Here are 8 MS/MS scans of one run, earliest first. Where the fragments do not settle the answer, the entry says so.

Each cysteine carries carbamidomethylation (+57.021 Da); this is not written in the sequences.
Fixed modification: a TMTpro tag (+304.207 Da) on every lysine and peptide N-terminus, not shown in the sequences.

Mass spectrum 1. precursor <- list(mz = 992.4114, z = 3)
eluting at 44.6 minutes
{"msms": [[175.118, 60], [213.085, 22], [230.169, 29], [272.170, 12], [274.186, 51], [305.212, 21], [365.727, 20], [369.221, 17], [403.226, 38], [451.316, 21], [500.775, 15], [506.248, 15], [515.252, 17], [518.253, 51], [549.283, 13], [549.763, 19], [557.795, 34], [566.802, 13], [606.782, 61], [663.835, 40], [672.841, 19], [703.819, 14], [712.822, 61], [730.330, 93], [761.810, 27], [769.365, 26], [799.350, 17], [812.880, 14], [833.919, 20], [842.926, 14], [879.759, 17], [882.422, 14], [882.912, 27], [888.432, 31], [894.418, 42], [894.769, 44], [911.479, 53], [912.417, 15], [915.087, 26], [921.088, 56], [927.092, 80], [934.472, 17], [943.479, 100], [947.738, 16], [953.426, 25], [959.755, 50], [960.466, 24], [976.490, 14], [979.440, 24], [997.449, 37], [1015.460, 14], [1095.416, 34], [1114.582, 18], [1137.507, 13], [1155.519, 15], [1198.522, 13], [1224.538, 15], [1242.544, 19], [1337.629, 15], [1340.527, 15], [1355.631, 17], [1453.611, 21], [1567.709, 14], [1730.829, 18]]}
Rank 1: S(+79.97)RSLSNS(+79.97)NPDISGTPTS(+79.97)PDDEVR
Reliability: 45%
Lower-ranked matches: S(+79.97)RSLS(+79.97)NSNPDISGTPTS(+79.97)PDDEVR [25%]; SRS(+79.97)LSNS(+79.97)NPDISGTPTS(+79.97)PDDEVR [15%]; SRS(+79.97)LS(+79.97)NSNPDISGTPTS(+79.97)PDDEVR [5%]
Localization is not certain.
Ions assigned (top candidate): {"175.118": "y1+", "213.085": "int(PD)", "274.186": "y2+", "305.212": "whole tag", "365.727": "b4-H3PO4++", "403.226": "y3+", "506.248": "b6-H2O++", "515.252": "b6++", "518.253": "y4+", "549.763": "b7-H3PO4++", "606.782": "b8-H3PO4++", "712.822": "b10-H3PO4++", "730.330": "y6+", "761.810": "b10++", "769.365": "b11-H3PO4++", "799.350": "y7-H3PO4+", "812.880": "b12-H3PO4++", "959.755": "prec-H3PO4+++", "997.449": "y9-H3PO4+", "1095.416": "y9+", "1155.519": "y11-H3PO4+", "1242.544": "y12-H3PO4+", "1340.527": "y12+", "1355.631": "y13-H3PO4+", "1453.611": "y13+", "1567.709": "y15-H3PO4+"}

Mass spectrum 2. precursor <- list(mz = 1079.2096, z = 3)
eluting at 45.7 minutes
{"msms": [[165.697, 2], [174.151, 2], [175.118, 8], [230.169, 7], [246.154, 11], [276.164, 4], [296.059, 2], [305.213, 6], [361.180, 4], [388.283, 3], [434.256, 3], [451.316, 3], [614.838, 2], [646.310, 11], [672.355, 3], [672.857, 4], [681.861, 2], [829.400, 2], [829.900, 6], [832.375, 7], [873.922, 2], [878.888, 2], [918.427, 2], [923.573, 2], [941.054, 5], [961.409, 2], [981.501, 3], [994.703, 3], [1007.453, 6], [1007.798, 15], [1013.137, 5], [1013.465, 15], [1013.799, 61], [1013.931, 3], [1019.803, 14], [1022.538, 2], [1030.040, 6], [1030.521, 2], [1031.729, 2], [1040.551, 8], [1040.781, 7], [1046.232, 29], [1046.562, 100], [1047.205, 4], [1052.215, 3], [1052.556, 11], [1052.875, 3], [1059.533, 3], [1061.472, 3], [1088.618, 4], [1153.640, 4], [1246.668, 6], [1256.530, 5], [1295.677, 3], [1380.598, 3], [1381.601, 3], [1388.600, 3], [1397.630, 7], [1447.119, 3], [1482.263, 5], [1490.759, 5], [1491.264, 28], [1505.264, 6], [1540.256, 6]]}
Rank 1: EGKPEIEGKPES(+79.97)EGEPGSETR via the M+1 peak
Reliability: 90%
Ions assigned: {"175.118": "y1+", "276.164": "y2+", "305.213": "whole tag", "434.256": "b1+", "646.310": "y6+", "832.375": "y8+", "923.573": "b3+", "941.054": "b9++", "961.409": "y9+", "1088.618": "b12-H3PO4++", "1256.530": "y12-H3PO4+"}

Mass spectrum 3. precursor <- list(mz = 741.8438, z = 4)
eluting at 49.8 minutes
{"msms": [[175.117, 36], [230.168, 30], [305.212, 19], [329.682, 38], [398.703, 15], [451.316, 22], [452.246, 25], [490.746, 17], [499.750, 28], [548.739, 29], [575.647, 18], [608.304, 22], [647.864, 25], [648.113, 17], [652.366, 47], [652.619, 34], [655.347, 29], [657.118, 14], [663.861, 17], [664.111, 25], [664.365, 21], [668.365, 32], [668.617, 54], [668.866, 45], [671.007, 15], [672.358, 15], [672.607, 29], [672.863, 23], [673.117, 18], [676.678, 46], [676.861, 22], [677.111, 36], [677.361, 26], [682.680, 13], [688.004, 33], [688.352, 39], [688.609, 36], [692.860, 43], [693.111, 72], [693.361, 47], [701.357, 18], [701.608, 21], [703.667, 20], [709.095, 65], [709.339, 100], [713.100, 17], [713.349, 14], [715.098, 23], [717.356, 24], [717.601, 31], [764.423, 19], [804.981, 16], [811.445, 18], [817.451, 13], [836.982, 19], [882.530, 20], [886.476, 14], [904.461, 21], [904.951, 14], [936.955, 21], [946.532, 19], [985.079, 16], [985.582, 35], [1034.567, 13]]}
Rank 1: M(+15.99)LQAIS(+79.97)PKQS(+79.97)PSSS(+79.97)PTRER
Reliability: 45%
Lower-ranked matches: M(+15.99)LQAIS(+79.97)PKQS(+79.97)PS(+79.97)SSPTRER [15%]; M(+15.99)LQAIS(+79.97)PKQS(+79.97)PSS(+79.97)SPTRER [15%]; other [25%]
Localization is not certain.
Ions assigned (top candidate): {"175.117": "y1+", "305.212": "whole tag", "329.682": "y5++", "452.246": "b1+", "499.750": "y9-H3PO4++", "548.739": "y9++", "717.356": "prec-H3PO4++++", "717.601": "prec-H3PO4++++ 13C", "764.423": "b4+", "946.532": "b6-H3PO4+"}

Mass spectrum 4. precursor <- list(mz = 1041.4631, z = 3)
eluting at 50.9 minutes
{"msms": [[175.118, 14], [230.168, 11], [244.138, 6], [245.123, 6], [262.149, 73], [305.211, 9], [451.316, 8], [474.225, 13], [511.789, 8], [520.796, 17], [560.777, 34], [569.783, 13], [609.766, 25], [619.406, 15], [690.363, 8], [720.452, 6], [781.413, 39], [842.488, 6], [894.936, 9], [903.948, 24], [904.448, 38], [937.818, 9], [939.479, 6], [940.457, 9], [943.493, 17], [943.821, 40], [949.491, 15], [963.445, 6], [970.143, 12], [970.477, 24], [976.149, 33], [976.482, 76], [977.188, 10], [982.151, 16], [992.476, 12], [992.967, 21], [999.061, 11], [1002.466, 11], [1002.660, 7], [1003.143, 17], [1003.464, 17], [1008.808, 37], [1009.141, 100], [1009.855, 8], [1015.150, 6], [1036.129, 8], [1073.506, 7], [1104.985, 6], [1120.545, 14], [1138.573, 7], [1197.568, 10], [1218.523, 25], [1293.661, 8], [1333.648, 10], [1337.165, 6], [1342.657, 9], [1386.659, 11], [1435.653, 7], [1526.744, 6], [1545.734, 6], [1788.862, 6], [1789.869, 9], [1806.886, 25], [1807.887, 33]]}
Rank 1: S(+79.97)RSRS(+79.97)PT(+79.97)PPSSAGLGSNSAPPIPDSR
Reliability: 45%
Lower-ranked matches: SRS(+79.97)RS(+79.97)PT(+79.97)PPSSAGLGSNSAPPIPDSR [30%]; S(+79.97)RS(+79.97)RSPT(+79.97)PPSSAGLGSNSAPPIPDSR [10%]; other [15%]
Localization is not certain.
Ions assigned (top candidate): {"175.118": "y1+", "244.138": "y2-H2O+", "245.123": "y2-NH3+", "262.149": "y2+", "305.211": "whole tag", "474.225": "y4+", "609.766": "b7-H3PO4++", "781.413": "y7+", "894.936": "y19-H2O++", "903.948": "y19++", "904.448": "y19++ 13C", "939.479": "y9+", "940.457": "b5-H3PO4+", "1008.808": "prec-H3PO4+++", "1009.141": "prec-H3PO4+++ 13C", "1197.568": "y12+", "1218.523": "b7-H3PO4+", "1788.862": "y19-H2O+", "1789.869": "y19-NH3+", "1806.886": "y19+", "1807.887": "y19+ 13C"}

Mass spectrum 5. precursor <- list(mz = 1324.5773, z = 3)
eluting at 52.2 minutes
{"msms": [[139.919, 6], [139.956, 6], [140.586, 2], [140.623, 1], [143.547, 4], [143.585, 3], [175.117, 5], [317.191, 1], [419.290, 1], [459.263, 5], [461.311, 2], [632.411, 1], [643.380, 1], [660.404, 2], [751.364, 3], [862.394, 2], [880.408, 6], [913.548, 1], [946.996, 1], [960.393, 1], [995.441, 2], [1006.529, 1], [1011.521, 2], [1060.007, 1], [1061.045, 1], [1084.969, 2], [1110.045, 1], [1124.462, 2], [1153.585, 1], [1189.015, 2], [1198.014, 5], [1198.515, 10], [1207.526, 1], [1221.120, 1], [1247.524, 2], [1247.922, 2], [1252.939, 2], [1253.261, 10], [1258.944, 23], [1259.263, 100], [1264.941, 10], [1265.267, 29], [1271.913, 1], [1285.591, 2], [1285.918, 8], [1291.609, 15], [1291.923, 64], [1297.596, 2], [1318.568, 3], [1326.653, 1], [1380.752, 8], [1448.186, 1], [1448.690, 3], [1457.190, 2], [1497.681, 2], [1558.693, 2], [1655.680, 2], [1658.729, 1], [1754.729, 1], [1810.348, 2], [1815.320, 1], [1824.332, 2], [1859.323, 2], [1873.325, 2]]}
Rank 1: RQAPGVGAVGGGS(+79.97)PEREEVGAGYNS(+79.97)EDEYEAAAAR via the M+1 peak
Reliability: 90%
Ions assigned: {"175.117": "y1+", "317.191": "y3+", "459.263": "y5+", "461.311": "b1+", "632.411": "a3+", "643.380": "b3-NH3+", "660.404": "b3+", "751.364": "y7+", "862.394": "y8-H2O+", "880.408": "y8+", "913.548": "b6+", "995.441": "y9+", "1060.007": "b18++", "1084.969": "y20-H3PO4++", "1198.014": "y22-H3PO4++", "1198.515": "y22-H3PO4++ 13C", "1318.568": "prec-NH3+++", "1380.752": "b13-H3PO4+", "1655.680": "y16-H3PO4+"}

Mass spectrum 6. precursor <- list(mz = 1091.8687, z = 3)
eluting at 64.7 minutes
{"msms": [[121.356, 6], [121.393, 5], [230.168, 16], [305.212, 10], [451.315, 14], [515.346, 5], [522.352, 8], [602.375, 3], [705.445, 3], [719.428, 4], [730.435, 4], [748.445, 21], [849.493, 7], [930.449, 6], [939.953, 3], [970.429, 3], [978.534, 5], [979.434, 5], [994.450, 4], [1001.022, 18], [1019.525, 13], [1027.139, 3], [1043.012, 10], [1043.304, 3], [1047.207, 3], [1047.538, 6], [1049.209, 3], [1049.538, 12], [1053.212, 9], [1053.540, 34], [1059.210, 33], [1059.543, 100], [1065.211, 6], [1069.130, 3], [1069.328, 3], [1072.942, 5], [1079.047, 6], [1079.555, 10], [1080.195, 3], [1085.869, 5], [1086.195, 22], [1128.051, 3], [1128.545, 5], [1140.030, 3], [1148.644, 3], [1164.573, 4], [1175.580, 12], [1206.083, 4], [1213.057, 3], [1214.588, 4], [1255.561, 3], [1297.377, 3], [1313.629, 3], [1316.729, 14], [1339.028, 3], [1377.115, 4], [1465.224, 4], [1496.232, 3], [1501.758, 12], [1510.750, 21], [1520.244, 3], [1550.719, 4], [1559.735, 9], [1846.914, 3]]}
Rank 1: PLSQSSDSS(+79.97)PTRNSEPAGLETPEAK
Reliability: 95%
Ions assigned: {"305.212": "whole tag", "451.315": "y1+", "515.346": "b2+", "522.352": "y2+", "602.375": "b3+", "730.435": "b4+", "748.445": "y4+", "849.493": "y5+", "930.449": "b15-H3PO4++", "970.429": "b15-H2O++", "978.534": "y6+", "979.434": "b15++", "1001.022": "y16++", "1019.525": "b7+", "1043.012": "b18-H3PO4++", "1059.210": "prec-H3PO4+++", "1059.543": "prec-H3PO4+++ 13C", "1079.047": "y18-H3PO4++", "1079.555": "y18-H3PO4++ 13C", "1085.869": "prec-H2O+++", "1086.195": "prec-NH3+++", "1148.644": "y8+", "1175.580": "b9-H3PO4+", "1213.057": "b20++", "1214.588": "b21-H3PO4++", "1316.729": "y10+"}

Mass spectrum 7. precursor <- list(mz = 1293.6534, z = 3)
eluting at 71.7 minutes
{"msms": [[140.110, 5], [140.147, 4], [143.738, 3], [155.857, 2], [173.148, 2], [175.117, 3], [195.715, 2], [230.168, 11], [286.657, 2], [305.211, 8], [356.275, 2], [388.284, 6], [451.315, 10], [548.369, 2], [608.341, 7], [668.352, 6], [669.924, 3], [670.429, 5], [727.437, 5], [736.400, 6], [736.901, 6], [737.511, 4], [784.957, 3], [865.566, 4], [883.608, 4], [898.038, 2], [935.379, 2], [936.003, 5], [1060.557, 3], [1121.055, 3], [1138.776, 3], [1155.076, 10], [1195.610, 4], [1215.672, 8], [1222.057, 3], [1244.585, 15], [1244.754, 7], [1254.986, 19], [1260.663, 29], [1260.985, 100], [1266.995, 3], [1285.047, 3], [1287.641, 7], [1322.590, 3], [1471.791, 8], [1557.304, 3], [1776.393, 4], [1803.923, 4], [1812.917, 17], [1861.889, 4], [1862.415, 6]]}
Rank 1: FTDKDQQPS(+79.97)GSEGEDDDAEAALKK via the M+1 peak
Reliability: 55%
Lower-ranked matches: FTDKDQQPSGS(+79.97)EGEDDDAEAALKK via the M+1 peak [30%]
Localization is not certain.
Ions assigned (top candidate): {"305.211": "whole tag", "451.315": "y1+", "608.341": "b5++", "668.352": "b3+", "669.924": "y7++", "670.429": "y7++ 13C", "727.437": "y8++", "736.400": "b7++", "736.901": "b7++ 13C", "784.957": "y9++", "883.608": "y2+", "1138.776": "y5+", "1155.076": "y17-H3PO4++", "1215.672": "b5+", "1260.663": "prec-H3PO4+++", "1287.641": "prec-NH3+++", "1471.791": "b7+", "1861.889": "b11-H2O+"}

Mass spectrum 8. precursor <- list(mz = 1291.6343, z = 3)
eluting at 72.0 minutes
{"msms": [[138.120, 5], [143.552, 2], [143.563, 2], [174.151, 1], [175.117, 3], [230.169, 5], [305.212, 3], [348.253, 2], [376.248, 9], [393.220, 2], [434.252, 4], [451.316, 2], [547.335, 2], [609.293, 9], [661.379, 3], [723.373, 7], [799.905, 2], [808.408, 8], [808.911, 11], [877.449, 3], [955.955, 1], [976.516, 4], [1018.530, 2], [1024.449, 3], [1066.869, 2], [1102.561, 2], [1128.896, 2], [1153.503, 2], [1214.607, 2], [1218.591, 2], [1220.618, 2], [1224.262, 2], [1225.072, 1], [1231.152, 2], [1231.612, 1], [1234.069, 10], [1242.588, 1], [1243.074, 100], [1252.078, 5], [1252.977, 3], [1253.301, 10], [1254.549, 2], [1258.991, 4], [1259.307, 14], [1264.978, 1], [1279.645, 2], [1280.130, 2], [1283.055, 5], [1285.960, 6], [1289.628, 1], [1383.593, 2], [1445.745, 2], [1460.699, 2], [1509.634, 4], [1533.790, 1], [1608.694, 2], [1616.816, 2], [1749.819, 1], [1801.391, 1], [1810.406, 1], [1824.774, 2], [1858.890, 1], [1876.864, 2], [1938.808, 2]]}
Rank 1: APTTVEDRVGDST(+79.97)PVSEKPVSAAVDANASESP via the M+1 peak
Reliability: 35%
Lower-ranked matches: APTTVEDRVGDS(+79.97)TPVSEKPVSAAVDANASESP via the M+1 peak [15%]; other [50%]
Localization is not certain.
Ions assigned (top candidate): {"305.212": "whole tag", "348.253": "a1+", "376.248": "b1+", "723.373": "b11++", "808.408": "b13-H3PO4++", "808.911": "b13-H3PO4++ 13C", "1018.530": "b7+", "1279.645": "b18++", "1445.745": "b11+"}

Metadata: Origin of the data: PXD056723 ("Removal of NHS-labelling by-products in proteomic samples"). Organisms in this study: Homo sapiens and Bos taurus. The study develops a post-labelling treatment to reverse over-labelling of serine, threonine and tyrosine residues by NHS-ester isobaric (TMT) reagents, aiming to improve identification and quantitation. A BSA/casein digest was treated with methanol, ammonium hydroxide, hydroxylamine or methylamine, and TMTpro-labelled Expi293 human cell peptides were quenched with Tris, hydroxylamine or methylamine, then pooled and phospho-enriched to test compatibility with phosphopeptides. The sample: strain: Expi293; material: cell line tryptic peptides; treatment: pooled quench conditions; extract: phosphopeptide enriched (Zr IMAC); pooled channels: Tris, hydroxylamine, methylamine quench. Protein digestion was performed with trypsin. The mass spectrometer used was Orbitrap Ascend, with HCD as the fragmentation method.